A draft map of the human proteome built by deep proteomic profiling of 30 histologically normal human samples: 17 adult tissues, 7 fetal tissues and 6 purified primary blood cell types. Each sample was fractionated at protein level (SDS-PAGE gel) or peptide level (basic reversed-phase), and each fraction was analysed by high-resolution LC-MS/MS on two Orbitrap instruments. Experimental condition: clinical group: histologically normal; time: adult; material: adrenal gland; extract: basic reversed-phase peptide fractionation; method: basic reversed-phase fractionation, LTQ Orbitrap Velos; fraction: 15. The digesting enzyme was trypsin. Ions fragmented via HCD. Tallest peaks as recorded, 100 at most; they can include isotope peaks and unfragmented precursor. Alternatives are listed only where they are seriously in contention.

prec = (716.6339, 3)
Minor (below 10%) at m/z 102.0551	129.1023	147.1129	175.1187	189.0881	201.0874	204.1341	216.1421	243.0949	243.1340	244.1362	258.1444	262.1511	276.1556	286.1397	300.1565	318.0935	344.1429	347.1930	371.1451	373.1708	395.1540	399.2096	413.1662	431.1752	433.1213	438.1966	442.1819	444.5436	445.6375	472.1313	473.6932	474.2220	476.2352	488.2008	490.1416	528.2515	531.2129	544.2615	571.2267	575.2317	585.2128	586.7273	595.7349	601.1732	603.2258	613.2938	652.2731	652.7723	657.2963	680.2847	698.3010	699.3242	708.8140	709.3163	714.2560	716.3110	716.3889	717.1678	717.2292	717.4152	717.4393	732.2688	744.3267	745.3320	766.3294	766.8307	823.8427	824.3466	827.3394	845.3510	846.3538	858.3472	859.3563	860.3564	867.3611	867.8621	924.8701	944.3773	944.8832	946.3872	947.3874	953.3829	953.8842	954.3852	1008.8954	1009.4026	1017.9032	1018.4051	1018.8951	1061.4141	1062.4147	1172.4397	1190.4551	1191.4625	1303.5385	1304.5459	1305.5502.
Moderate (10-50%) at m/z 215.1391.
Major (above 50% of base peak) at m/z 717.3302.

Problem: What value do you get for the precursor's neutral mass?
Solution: 2146.880 Da, the result of (m/z minus 1.00728) times 3.

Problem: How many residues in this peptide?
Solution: The peptide has 19 residues.

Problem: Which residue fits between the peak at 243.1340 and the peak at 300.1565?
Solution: A gap of 57.0225 fits glycine (G), residue mass 57.0215.

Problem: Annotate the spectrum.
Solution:
y1 +R 175.1187
y2 +S 262.1511
y3 +H 399.2096
y4 +E 528.2515
y5 +E 657.2963
y6 +S 744.3267
y7 +D 859.3563
y8 +S 946.3872
y8 2+ 473.6932
y9 +D 1061.4141
y9 2+ 531.2129
y10 +E 1190.4551
y10 2+ 595.7349
y11 +L 1303.5385
y11 2+ 652.2731
y12 2+ +L 708.8140
y13 2+ +D 766.3294
y14 2+ +D 823.8427
y15 2+ +S 867.3611
y16 2+ +D 924.8701
y17 2+ +G 953.3829
y18 2+ +E 1017.9032
b2 +LE 243.1340
b3 +G 300.1565
b7 732.2688
b8 +L 845.3510
y10-H2O 1172.4397
y10-H2O 2+ 586.7273
y15-H2O 2+ 858.3472
y17-H2O 2+ 944.3773
y18-H2O 2+ 1008.8954
b7-H2O 714.2560
b8-H2O 827.3394
a2 215.1391
int(DSD) 318.0935
int(DDL) 344.1429
int(SDDL) 431.1752
int(DSDD) 433.1213
E immonium 102.0551
a2 M+1 216.1421
b2 M+1 244.1362
y11 2+ M+1 652.7723
y12 2+ M+1 709.3163
y6 M+1 745.3320
y13 2+ M+1 766.8307
y14 2+ M+1 824.3466
b8 M+1 846.3538
y7 M+1 860.3564
y15 2+ M+1 867.8621
y17-H2O 2+ M+1 944.8832
y8 M+1 947.3874
y17 2+ M+1 953.8842
y17 2+ M+2 954.3852
y18-H2O 2+ M+1 1009.4026
y18 2+ M+1 1018.4051
y9 M+1 1062.4147
y10 M+1 1191.4625
y11 M+1 1304.5459
y11 M+2 1305.5502

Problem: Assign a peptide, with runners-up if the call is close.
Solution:
1. LEGDSDDLLEDSDSEEHSR [confident, 99%]

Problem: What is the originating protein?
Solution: Dual E2 ubiquitin-conjugating enzyme/E3 ubiquitin-protein ligase BIRC6 (BIRC6, Q9NR09), residues 469 to 487.

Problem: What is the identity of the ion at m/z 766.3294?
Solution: m/z 766.3294 is y13 2+: the last 13 residues (DLLEDSDSEEHSR), charge 2+.

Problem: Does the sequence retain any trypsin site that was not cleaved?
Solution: No missed sites.

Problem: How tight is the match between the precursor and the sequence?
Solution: The theoretical m/z is 716.6331, which gives an error of +1.1 ppm.